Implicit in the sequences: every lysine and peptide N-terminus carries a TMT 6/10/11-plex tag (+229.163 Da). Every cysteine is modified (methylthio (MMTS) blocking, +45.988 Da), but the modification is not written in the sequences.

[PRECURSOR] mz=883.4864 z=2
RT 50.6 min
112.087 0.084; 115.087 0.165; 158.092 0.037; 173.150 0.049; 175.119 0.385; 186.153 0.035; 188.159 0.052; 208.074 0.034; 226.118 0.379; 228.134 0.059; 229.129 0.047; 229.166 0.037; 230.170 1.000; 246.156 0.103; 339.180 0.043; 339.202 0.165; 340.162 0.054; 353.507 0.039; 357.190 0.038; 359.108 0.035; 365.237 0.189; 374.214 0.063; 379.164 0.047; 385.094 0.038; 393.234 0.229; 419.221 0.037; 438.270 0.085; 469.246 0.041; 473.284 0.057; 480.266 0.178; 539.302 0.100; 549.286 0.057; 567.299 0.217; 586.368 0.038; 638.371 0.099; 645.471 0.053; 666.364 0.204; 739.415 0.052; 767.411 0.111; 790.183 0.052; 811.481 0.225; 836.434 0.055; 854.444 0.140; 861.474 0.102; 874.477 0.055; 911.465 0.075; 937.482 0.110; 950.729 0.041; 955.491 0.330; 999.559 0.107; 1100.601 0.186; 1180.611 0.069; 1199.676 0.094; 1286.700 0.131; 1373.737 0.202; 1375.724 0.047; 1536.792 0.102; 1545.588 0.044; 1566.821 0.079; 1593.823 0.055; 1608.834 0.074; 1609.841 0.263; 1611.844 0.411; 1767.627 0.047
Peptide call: YSSVTSTPQIVQAR
Assignment confidence: 99%
Other contenders: none found
Theoretical neutral mass: 1764.9573 Da; Explained intensity: 73%; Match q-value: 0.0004; Protein match: Nebulin-related-anchoring protein (NRAP, G1T0G9); Position in protein: 480-493; Precursor neutral mass: 1764.958 Da; Order not shown by the fragments: P8-Q9
Explained peaks: immonium R-NH3 = 112.087, y1-NH3 = 158.092, y1 = 175.119, internal-PQ = 226.118, internal-VQ = 228.134, y2-NH3 = 229.129, intact tag = 230.170, y2 = 246.156, internal-PQI = 339.202, y3-NH3 = 357.190, a1 = 365.237, y3 = 374.214, b1 = 393.234, internal-PQIV = 438.270, y4 = 473.284, b2 = 480.266, a3 = 539.302, b3-H2O = 549.286, b3 = 567.299, y5 = 586.368, a4 = 638.371, b4 = 666.364, a5 = 739.415, b5 = 767.411, y7 = 811.481, b6-H2O = 836.434, b6 = 854.444, parent-H2O²⁺ = 874.477, b7-H2O = 937.482, b7 = 955.491, y9 = 999.559, y10 = 1100.601, b9 = 1180.611, y11 = 1199.676, y12 = 1286.700, y13 = 1373.737, b11-NH3 = 1375.724

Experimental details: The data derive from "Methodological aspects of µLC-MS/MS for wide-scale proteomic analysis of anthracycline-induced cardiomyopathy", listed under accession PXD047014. Organism: Oryctolagus cuniculus. Experimental condition: strain: New Zealand White; material: left ventricular myocardium; tmt channels: daunorubicin-treated and saline control, 3 animals each. Enzymatic digestion was performed using trypsin. Instrument: Q Exactive; fragmentation: HCD.